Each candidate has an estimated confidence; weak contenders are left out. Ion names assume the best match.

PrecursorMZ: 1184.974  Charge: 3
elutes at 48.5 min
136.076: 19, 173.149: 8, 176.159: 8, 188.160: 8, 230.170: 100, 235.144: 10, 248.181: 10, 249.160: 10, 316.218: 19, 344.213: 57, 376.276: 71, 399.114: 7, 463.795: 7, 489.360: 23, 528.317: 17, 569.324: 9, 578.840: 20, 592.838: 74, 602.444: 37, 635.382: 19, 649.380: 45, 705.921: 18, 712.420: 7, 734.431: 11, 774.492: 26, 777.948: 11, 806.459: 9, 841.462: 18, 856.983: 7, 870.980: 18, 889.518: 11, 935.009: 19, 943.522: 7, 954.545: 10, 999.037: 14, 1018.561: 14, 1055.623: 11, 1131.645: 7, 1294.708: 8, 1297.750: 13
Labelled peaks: 376.276 y1; 489.360 y2; 602.444 y3; 774.492 y5; 889.518 y6; 1018.561 y7; 1131.645 y8; 1294.708 y9; 344.213 b1; 569.324 b3; 463.795 b4^2+; 1055.623 b5; 528.317 b5^2+; 592.838 b6^2+; 1297.750 b7; 649.380 b7^2+; 705.921 b8^2+; 734.431 b9^2+; 777.948 b10^2+; 806.459 b11^2+; 870.980 b12^2+; 935.009 b13^2+; 999.037 b14^2+; 316.218 a1; 712.420 internal-PQK(+229.16)E; 841.462 internal-PQK(+229.16)EE; 954.545 internal-PQK(+229.16)EEI; 136.076 immonium Y; 230.170 cleaved tag
Candidates: {"(+229.16)-NPQK(+229.16)EEIIGSGEQQYVYIEDGDLIK(+229.16)": 0.99}
Elemental formula: C150[13C]12H257N34[15N]3O51; Share of listed intensity explained: 86%; Organism: Rattus norvegicus; Order not fixed by the main ion series: P2-Q3, Y15-V16, G21-D22

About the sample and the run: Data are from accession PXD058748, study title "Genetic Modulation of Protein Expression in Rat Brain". The sample is from Rattus norvegicus. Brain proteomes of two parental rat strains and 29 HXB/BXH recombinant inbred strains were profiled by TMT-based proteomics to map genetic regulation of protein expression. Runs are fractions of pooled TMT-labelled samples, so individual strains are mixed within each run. The proteins underwent trypsin digestion. The fragmentation method was HCD, and the measurements were made on Orbitrap Fusion.